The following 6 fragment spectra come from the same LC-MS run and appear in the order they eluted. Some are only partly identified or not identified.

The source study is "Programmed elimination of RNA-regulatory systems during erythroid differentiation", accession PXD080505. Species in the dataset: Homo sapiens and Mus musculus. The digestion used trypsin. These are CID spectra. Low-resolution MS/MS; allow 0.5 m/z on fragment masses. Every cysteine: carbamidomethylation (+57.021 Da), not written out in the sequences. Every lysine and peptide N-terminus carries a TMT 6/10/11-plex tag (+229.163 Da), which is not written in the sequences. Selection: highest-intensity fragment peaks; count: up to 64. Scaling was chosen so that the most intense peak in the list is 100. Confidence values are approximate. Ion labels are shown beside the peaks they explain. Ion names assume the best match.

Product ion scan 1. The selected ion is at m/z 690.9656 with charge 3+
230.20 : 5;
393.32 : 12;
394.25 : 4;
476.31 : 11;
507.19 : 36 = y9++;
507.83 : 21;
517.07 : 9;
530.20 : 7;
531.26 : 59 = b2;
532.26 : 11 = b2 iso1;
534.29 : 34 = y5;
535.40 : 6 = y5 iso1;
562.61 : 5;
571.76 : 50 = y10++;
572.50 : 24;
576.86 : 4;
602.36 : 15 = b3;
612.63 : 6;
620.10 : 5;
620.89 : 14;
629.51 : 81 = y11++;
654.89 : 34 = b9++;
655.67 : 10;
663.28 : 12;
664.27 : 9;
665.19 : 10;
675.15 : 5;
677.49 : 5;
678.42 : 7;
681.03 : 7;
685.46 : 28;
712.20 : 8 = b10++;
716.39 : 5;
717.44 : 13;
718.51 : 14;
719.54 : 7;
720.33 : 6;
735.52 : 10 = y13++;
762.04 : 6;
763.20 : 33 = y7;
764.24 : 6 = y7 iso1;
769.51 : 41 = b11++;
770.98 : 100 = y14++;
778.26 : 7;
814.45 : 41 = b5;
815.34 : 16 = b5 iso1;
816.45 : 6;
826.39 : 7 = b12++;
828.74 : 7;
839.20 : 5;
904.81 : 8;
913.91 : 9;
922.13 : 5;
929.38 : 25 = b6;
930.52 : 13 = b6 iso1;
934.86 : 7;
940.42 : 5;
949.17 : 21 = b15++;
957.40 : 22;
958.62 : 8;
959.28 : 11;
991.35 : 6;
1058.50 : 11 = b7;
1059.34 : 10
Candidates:
  WDAPDDELDNDNSSAR with a sodium ion in place of a proton (+21.982 Da) (unlocalised) (probable)

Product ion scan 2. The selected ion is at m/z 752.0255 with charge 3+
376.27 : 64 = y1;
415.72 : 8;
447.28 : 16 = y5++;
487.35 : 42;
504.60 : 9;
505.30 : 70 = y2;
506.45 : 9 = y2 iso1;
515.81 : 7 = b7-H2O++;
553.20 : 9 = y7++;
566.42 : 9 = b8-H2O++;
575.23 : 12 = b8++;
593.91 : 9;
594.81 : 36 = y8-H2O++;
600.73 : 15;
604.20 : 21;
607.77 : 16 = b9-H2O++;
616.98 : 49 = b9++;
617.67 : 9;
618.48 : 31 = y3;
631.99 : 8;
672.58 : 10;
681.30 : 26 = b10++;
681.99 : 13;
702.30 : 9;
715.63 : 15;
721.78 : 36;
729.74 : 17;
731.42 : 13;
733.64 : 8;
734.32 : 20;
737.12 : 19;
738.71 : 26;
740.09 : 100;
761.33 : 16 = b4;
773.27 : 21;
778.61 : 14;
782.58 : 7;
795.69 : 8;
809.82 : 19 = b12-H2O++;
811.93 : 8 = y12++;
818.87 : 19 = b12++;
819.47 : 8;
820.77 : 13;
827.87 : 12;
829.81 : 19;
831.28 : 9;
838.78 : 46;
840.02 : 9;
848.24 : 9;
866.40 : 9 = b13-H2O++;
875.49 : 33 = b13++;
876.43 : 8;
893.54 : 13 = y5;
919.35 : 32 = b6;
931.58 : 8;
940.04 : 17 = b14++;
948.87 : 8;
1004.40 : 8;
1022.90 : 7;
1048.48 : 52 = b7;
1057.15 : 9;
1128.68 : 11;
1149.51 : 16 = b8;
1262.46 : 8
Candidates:
  IECESAETT(-18.01)EDCIEK (likely)
  IECESAETTE(-18.01)DCIEK (unlikely)

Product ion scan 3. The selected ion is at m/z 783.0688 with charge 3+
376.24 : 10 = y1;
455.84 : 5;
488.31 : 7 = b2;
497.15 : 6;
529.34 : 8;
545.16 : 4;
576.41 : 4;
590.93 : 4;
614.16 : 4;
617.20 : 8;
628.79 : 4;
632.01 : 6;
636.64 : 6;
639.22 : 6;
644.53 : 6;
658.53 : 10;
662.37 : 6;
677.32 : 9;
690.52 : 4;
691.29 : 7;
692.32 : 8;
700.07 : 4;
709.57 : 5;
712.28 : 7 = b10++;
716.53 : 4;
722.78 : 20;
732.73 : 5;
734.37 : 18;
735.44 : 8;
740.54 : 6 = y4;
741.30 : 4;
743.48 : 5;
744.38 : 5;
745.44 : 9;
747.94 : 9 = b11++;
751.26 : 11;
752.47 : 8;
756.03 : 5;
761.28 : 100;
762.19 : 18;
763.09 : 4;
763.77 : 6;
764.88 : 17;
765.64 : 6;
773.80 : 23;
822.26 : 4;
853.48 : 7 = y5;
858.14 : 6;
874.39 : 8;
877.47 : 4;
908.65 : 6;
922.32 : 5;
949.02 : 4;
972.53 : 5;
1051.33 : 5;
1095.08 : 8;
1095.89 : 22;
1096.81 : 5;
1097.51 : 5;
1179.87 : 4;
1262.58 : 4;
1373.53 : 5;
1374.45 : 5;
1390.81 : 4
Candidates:
  EEQQQEEEAAALVQHK with a sodium ion in place of a proton (+21.982 Da) (unlocalised) (possible)

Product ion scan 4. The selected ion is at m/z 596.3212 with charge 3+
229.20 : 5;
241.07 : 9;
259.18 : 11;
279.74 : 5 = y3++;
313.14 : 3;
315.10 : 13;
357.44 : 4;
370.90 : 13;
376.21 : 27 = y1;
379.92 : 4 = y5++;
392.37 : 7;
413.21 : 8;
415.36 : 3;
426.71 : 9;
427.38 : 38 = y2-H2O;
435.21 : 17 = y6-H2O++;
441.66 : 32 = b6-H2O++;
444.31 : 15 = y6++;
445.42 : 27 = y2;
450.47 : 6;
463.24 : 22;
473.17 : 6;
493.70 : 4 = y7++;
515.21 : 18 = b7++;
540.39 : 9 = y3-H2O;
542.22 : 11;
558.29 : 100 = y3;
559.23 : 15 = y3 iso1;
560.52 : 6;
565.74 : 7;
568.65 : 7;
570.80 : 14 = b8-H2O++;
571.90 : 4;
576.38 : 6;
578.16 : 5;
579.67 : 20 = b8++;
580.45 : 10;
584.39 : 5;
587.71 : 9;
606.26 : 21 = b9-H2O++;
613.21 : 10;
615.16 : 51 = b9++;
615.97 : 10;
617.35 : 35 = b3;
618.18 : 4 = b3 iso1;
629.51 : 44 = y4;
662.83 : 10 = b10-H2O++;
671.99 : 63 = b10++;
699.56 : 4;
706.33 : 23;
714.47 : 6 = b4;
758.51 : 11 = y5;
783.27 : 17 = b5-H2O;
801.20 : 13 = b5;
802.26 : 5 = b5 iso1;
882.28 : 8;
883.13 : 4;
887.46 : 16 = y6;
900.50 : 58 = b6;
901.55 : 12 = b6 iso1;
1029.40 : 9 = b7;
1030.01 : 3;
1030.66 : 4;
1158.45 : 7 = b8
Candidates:
  EEEPSVEEALS(-18.01)K (probable)
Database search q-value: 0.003
Source protein: Beta-adducin (Add2, Q9QYB8)
Residues: 652-663

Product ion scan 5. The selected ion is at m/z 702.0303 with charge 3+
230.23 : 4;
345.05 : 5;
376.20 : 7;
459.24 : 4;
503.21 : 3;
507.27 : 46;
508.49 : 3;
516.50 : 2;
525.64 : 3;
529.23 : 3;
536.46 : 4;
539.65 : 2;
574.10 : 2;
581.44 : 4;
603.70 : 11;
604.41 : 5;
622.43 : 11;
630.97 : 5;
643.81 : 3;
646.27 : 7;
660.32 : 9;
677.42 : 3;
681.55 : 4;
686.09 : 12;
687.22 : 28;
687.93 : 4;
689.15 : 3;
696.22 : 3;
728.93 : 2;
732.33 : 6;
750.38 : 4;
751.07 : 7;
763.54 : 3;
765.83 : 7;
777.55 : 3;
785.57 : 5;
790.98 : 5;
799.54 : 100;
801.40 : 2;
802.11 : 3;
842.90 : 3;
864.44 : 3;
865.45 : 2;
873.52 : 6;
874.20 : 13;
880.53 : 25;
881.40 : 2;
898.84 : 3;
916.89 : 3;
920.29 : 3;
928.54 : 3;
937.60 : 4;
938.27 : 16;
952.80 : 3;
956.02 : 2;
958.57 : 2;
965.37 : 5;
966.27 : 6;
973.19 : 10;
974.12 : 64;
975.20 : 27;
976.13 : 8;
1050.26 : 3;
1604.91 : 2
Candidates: no peptide assigned

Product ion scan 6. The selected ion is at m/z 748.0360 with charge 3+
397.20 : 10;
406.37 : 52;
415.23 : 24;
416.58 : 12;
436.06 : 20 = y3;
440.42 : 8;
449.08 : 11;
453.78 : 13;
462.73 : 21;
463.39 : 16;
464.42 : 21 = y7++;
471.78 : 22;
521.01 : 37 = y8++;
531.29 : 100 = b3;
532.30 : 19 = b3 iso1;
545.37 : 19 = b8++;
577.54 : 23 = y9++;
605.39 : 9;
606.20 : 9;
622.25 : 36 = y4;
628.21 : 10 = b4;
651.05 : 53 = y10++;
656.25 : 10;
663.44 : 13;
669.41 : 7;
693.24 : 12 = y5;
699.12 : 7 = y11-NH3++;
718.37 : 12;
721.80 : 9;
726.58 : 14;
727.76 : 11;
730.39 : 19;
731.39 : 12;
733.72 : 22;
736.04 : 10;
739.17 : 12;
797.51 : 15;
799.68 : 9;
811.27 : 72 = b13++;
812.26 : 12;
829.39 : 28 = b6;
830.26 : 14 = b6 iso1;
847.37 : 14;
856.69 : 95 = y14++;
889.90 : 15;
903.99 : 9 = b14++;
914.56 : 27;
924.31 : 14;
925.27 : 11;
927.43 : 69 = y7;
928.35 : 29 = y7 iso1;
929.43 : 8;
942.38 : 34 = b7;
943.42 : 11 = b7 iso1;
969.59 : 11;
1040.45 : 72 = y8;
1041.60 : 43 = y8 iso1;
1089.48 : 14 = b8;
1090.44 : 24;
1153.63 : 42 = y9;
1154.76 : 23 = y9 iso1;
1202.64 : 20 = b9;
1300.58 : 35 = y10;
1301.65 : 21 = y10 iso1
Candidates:
  ADDPNSIFLID(-18.01)HAWTCR (probable)
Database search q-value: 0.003
Source protein: Tubulin--tyrosine ligase-like protein 12 (Ttll12, Q3UDE2)
Residues: 106-122